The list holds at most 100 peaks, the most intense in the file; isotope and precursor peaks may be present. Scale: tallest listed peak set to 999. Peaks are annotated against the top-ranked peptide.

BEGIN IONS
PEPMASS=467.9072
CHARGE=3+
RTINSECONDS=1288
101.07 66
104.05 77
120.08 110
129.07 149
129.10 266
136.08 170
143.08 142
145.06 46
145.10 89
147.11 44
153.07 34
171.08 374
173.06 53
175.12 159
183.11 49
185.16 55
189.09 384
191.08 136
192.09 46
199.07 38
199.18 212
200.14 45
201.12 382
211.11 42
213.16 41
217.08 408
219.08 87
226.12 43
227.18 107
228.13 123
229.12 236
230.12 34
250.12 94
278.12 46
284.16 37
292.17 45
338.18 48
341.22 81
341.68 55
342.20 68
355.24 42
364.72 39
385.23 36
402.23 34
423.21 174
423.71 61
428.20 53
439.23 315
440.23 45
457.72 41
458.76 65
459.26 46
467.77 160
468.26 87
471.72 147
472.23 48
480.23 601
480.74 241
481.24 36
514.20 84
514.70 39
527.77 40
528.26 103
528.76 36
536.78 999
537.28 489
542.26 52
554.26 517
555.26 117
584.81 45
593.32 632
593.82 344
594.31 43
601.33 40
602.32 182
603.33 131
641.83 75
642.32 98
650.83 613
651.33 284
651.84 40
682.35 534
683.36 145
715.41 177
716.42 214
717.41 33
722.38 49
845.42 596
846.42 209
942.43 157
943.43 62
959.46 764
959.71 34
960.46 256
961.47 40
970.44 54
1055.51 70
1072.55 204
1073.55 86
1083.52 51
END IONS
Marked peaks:
175.12 → y(1) +R
338.18 → y(2) +Y
439.23 → y(3) +T
554.26 → y(4) +D
682.35 → y(5) +K
341.68 → y(5)++
845.42 → y(6) +Y
423.21 → y(6)++
959.46 → y(7) +N
480.23 → y(7)++
1072.55 → y(8) +L
536.78 → y(8)++
593.32 → y(9)++ +I
650.83 → y(10)++ +D
217.08 → b(2) +TD
942.43 → y(7)-NH3
471.72 → y(7)-NH3++
1055.51 → y(8)-NH3
527.77 → y(8)-H2O++
528.26 → y(8)-NH3++
584.81 → y(9)-NH3++
641.83 → y(10)-H2O++
642.32 → y(10)-NH3++
199.07 → b(2)-H2O
189.09 → a(2)
199.18 → int IL-CO
200.14 → int LN-CO
201.12 → int DI-CO
227.18 → int IL
228.13 → int LN
229.12 → int DI
250.12 → int NY-CO
278.12 → int NY
292.17 → int YK
341.22 → int ILN
342.20 → int DIL
136.08 → immonium Y
230.12 → int DI M+1
423.71 → y(6)++ M+1
440.23 → y(3) M+1
480.74 → y(7)++ M+1
481.24 → y(7)++ M+2
528.76 → y(8)-NH3++ M+1
537.28 → y(8)++ M+1
555.26 → y(4) M+1
593.82 → y(9)++ M+1
651.33 → y(10)++ M+1
651.84 → y(10)++ M+2
683.36 → y(5) M+1
846.42 → y(6) M+1
943.43 → y(7)-NH3 M+1
960.46 → y(7) M+1
961.47 → y(7) M+2
1073.55 → y(8) M+1
Best match: TDILNYKDTYR
Posterior probability: 99%
Modified residues: none | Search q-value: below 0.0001 | From protein: Methyltransferase related protein (MMP1307, Q6LXP2) | Protein positions: 86-96 | Organism: Methanococcus maripaludis | Precursor neutral mass: 1400.700 Da | Residues whose order the peaks leave open: none

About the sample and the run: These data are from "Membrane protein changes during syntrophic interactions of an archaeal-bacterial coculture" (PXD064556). Organisms in this study: Nitratidesulfovibrio vulgaris str. Hildenborough and Methanococcus maripaludis S2. The protease here was trypsin. Run on Orbitrap Exploris 480, fragmented with HCD.